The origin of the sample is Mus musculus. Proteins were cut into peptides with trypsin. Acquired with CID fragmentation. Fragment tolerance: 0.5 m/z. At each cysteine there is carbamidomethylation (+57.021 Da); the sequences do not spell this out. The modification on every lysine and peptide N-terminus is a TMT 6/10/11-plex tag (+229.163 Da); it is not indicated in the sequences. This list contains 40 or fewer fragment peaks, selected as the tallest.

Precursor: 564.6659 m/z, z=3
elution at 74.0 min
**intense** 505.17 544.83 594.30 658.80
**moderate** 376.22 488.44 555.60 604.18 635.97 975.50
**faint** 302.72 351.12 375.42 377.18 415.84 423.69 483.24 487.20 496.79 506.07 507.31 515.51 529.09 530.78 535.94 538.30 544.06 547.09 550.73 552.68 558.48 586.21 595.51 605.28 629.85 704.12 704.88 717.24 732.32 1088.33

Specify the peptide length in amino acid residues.
11 residues long.

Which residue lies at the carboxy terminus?
Lysine (K)

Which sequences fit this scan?
TVSSLEEIVEK
Estimated confidence: 0.99

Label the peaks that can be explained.
y1 +K (376.22), y2 +E (505.17), b9²⁺ (594.30), b10²⁺ +E (658.80), y2-H2O (487.20), y6²⁺ or b7²⁺ (488.44), y7²⁺ or b8²⁺ (544.83), b4 or y3 (604.18), y6 or b7 (975.50), y1 M+1 (377.18), y2 M+1 (506.07)

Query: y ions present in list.
y1 and y2.

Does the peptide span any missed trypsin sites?
None present.

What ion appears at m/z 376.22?
You are looking at y1 at m/z 376.22, which corresponds to the last residue (K), charge 1+.